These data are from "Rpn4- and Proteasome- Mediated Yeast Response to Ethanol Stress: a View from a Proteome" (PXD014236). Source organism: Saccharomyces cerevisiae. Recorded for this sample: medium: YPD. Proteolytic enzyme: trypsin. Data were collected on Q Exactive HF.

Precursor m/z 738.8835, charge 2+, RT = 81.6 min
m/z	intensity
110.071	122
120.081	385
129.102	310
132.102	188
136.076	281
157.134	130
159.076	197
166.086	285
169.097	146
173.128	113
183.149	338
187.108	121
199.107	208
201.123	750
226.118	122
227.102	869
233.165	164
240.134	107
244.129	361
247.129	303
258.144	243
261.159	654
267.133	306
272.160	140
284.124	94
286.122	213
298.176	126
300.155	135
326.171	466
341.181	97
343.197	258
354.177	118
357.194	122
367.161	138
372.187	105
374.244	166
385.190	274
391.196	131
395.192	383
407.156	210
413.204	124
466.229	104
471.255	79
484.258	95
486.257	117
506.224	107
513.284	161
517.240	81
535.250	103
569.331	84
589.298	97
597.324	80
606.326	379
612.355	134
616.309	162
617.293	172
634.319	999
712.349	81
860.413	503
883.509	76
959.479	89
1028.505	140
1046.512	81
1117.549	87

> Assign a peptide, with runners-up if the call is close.
KDQYVPEVSALDL - secure

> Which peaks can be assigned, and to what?
132.102 y1
247.129 y2
244.129 b2
372.187 b3
535.250 b4
634.319 b5
860.413 b7
959.479 b8
1046.512 b9
1117.549 b10
226.118 b2-H2O
227.102 b2-NH3
354.177 b3-H2O
517.240 b4-H2O
616.309 b5-H2O
617.293 b5-NH3
1028.505 b9-H2O
606.326 a5
240.134 internal VSA-H2O
258.144 internal VSA
272.160 internal SAL
300.155 internal ALD
326.171 internal VPE
391.196 internal QYV
407.156 internal DQY
413.204 internal PEVS
506.224 internal DQYV
597.324 internal PEVSAL
136.076 imm. Y

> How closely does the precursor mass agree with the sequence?
The m/z should be 738.8827 in theory, so the error is +1.1 ppm.

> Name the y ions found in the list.
y1 and y2.

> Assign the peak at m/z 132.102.
Identity of m/z 132.102: y1 - the last residue (L), charge 1+.